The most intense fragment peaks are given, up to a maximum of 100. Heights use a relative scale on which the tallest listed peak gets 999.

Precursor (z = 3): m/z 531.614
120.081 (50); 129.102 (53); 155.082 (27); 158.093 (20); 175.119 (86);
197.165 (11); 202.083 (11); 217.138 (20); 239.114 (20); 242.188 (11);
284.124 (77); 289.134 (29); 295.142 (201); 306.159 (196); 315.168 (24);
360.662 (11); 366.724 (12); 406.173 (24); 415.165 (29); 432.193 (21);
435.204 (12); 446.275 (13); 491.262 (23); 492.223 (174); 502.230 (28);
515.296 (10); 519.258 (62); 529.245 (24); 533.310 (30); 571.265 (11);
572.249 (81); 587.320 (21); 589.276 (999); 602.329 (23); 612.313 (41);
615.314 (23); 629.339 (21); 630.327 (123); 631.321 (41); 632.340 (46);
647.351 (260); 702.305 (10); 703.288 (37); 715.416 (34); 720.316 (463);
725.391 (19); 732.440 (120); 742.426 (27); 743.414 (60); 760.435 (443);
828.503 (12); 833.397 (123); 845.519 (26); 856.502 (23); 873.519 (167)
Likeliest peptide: KLGFSNIIMPGEMR, probability 99%
Modifications: none | Monoisotopic mass: 1591.8215 Da | Organism: Homo sapiens | Neutral mass: 1591.820 Da | Order not fixed by the main ion series: K1-L2, G3-F4
Peak assignments: [(589.276, "y5+"), (720.316, "y6+"), (760.435, "b7+"), (647.351, "b6+"), (295.142, "y5++"), (306.159, "y2+"), (492.223, "y4+"), (873.519, "b8+"), (630.327, "b6-NH3+"), (833.397, "y7+"), (732.440, "a7+"), (175.119, "y1+"), (572.249, "y5-NH3+"), (284.124, "int PGE"), (743.414, "b7-NH3+"), (120.081, "immonium F"), (703.288, "y6-NH3+"), (533.310, "b5+"), (415.165, "int MPGE"), (289.134, "y2-NH3+"), (155.082, "int PG"), (742.426, "b7-H2O+"), (845.519, "a8+"), (315.168, "int SNI"), (406.173, "int GFSN"), (629.339, "b6-H2O+"), (158.093, "y1-NH3+"), (446.275, "b4+"), (435.204, "y3+"), (571.265, "y5-H2O+"), (202.083, "int SN"), (360.662, "y6++"), (242.188, "b2+"), (702.305, "y6-H2O+"), (515.296, "b5-H2O+")]

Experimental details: The material is from Homo sapiens. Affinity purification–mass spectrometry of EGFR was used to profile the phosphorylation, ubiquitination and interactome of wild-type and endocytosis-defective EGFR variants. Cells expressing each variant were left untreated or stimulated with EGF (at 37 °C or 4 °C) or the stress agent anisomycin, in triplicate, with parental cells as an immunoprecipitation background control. The protease used was trypsin. The fragments were produced by HCD.